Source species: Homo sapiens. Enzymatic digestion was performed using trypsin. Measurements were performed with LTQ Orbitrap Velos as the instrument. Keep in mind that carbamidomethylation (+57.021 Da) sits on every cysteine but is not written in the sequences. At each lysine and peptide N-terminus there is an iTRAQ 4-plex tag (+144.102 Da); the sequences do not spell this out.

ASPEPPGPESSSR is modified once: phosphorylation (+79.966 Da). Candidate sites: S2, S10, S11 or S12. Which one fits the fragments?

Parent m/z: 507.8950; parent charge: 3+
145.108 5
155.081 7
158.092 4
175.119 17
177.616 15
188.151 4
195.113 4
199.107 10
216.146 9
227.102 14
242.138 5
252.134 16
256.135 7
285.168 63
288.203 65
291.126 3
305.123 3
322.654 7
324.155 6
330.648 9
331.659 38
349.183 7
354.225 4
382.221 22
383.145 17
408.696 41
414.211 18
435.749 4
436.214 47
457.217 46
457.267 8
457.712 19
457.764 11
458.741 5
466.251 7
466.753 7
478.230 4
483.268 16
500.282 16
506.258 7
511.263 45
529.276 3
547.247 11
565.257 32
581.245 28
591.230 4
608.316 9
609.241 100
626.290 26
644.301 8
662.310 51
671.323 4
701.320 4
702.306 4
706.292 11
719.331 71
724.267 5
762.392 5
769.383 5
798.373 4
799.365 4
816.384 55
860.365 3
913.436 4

Modification at S2 explains b4 at 609.241, y7 at 719.331 and y8 at 816.384; modification at S10 does not. b4 at 609.241, y7 at 719.331 and y8 at 816.384 can be matched with the modification on S2, but not with it on S11. On the basis of b4 at 609.241, y7 at 719.331 and y8 at 816.384, the site that fits is S2, not S12. It sits on S2: AS(ph)PEPPGPESSSR.

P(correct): 99%
Peak assignments:
| m/z | ion |
|---|---|
| 145.108 | whole tag |
| 155.081 | int PG |
| 158.092 | y1-NH3 |
| 175.119 | y1 |
| 188.151 | a1 |
| 195.113 | int PP |
| 199.107 | int PE-CO |
| 216.146 | b1 |
| 227.102 | int PE |
| 252.134 | int PPG |
| 285.168 | b2-H3PO4 |
| 322.654 | y6-H2O²⁺ |
| 324.155 | int PEP |
| 331.659 | y6²⁺ |
| 349.183 | y3 |
| 382.221 | b3-H3PO4 |
| 383.145 | b2 |
| 408.696 | y8²⁺ |
| 436.214 | y4 |
| 478.230 | int PEPPG |
| 511.263 | b4-H3PO4 |
| 547.247 | y5-H2O |
| 565.257 | y5 |
| 581.245 | a4 |
| 591.230 | b4-H2O |
| 608.316 | b5-H3PO4 |
| 609.241 | b4 |
| 644.301 | y6-H2O |
| 662.310 | y6 |
| 701.320 | y7-H2O |
| 702.306 | y7-NH3 |
| 706.292 | b5 |
| 719.331 | y7 |
| 762.392 | b7-H3PO4 |
| 798.373 | y8-H2O |
| 799.365 | y8-H2O M+1 |
| 816.384 | y8 |
| 860.365 | b7 |
| 913.436 | y9 |